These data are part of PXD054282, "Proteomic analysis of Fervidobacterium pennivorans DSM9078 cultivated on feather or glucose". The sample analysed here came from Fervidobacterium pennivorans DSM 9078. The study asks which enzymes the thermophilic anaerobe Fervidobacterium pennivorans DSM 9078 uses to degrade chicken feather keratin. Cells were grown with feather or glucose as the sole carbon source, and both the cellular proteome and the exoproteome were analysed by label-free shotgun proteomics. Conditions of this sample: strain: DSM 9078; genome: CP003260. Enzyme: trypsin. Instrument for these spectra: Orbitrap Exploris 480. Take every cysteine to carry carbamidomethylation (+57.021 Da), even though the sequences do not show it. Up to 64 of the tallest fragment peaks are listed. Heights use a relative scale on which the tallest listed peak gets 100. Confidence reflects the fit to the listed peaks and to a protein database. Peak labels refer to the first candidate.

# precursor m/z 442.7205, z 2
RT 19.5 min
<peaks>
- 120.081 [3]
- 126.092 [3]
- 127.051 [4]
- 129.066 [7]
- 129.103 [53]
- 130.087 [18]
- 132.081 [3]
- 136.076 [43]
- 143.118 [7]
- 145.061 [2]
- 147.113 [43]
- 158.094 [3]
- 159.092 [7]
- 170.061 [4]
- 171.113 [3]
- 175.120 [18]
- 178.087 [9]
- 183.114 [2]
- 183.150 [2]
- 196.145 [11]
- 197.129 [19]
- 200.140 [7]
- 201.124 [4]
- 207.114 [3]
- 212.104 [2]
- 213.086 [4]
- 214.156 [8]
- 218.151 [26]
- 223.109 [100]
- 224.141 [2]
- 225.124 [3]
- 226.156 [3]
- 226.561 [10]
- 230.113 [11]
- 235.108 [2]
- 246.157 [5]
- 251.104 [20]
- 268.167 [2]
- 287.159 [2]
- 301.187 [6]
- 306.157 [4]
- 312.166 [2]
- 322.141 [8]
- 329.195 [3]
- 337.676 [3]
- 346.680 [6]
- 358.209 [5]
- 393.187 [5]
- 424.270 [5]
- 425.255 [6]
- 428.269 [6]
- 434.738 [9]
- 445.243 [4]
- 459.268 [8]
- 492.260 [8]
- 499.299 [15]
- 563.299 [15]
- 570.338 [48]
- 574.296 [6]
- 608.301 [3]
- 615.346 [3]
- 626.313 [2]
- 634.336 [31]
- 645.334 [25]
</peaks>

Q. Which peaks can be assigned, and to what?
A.
| m/z | ion |
|---|---|
| 175.120 | y1 |
| 246.157 | y2 |
| 492.260 | y4 |
| 563.299 | y5 |
| 634.336 | y6 |
| 251.104 | b2 |
| 322.141 | b3 |
| 158.094 | y1-NH3 |
| 329.195 | y3-CH4SO |
| 499.299 | y5-CH4SO |
| 570.338 | y6-CH4SO |
| 223.109 | a2 |
| 136.076 | imm(Y) |

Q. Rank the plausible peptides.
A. SYAAVM(+15.99)AR
Assignment confidence: 0.90

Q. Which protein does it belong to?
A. Cysteine synthase (Ferpe_1992, H9UEU7), residues 6 to 13.

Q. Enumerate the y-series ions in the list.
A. y1, y2, y4, y5 and y6.

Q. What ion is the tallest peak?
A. The signal at m/z 223.109 is annotated a2: the first 2 residues (SY), charge 1+, minus CO.